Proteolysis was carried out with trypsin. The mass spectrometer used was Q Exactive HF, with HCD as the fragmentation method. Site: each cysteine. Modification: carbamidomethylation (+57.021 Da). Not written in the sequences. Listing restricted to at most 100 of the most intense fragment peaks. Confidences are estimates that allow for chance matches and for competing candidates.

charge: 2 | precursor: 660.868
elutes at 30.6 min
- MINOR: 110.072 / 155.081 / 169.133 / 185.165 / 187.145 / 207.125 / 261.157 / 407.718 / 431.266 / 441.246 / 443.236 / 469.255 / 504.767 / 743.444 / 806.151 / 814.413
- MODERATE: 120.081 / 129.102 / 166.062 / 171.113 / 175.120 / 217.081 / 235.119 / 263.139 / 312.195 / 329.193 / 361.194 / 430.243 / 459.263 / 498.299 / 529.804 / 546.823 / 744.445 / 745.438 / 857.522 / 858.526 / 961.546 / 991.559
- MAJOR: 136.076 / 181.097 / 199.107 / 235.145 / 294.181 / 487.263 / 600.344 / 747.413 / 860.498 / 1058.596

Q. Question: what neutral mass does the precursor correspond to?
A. The m/z less the proton mass (1.00728), all multiplied by 2, is 1319.721 Da.

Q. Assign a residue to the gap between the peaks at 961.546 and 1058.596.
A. A difference of 97.050 is observed; it matches proline (P), residue mass 97.053.

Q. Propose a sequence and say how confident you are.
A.
1. VYPTIFIGTPGR: secure

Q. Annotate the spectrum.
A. 120.081 imm(F), 136.076 imm(Y), 155.081 int. PG, 171.113 int. IG, 175.120 y_1, 181.097 int. PT-H2O, 199.107 int. PT, 235.145 a_2, 263.139 b_2, 329.193 y_3, 430.243 y_4, 431.266 int. IFIG, 459.263 int. PTIF, 469.255 y_5-H2O, 487.263 y_5, 529.804 y_10++, 600.344 y_6, 747.413 y_7, 860.498 y_8, 961.546 y_9, 1058.596 y_10

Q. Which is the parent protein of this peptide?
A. RNA helicase (H312_01714, A0A059F1M6), residues 142 to 153.

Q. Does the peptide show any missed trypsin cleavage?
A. It has none.